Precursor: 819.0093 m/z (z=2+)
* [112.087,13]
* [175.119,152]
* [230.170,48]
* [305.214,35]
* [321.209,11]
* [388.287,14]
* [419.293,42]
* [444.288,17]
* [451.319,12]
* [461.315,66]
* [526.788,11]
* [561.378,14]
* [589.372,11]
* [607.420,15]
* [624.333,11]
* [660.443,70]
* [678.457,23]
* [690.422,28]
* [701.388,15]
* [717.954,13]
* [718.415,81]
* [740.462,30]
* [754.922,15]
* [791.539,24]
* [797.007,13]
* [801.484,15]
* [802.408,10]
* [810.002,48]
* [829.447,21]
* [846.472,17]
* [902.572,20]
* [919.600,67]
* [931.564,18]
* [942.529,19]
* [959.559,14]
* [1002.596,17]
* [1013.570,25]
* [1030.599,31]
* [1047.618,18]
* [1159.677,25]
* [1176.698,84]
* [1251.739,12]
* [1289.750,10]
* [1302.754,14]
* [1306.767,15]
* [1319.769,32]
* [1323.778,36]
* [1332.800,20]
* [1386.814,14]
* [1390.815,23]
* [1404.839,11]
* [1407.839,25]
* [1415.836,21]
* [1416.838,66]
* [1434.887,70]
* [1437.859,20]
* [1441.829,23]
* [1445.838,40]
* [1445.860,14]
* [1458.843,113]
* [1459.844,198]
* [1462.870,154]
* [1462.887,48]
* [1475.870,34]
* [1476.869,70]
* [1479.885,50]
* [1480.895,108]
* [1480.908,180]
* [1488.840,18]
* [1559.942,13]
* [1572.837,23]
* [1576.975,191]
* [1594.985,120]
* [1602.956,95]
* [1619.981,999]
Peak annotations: 175.119 is y1 +R, 607.420 is y2 +K[TMTpro], 678.457 is y3 +A, 791.539 is y4 +I, 919.600 is y5 +Q, 1176.698 is y7 +QE, 461.315 is b1 +[TMTpro]-R, 589.372 is b2 +Q, 718.415 is b3 +E, 846.472 is b4 +Q, 959.559 is b5 +I, 1030.599 is b6 +A, 1462.887 is b7 +K[TMTpro], 660.443 is y3-H2O, 902.572 is y5-NH3, 1159.677 is y7-NH3, 701.388 is b3-NH3, 829.447 is b4-NH3, 942.529 is b5-NH3, 1013.570 is b6-NH3, 1445.860 is b7-NH3, 561.378 is a2, 690.422 is a3, 931.564 is a5, 1002.596 is a6, 810.002 is p-H2O++, 112.087 is imm(R-NH3), 305.214 is tag ion
Top hit: [TMTpro]-RQEQIAK[TMTpro]R [99%]
Monoisotopic mass: 1636.0030 Da
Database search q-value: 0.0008
Neutral mass: 1636.004 Da
Order not fixed by the main ion series: none

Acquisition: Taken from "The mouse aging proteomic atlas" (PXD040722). Origin (species): Mus musculus. Sample details: strain: C57BL/6J; genotype: wild type; mixed in run: ages 6, 15, 24 and 30 months. The protease used was trypsin. The instrument was Orbitrap Fusion Lumos.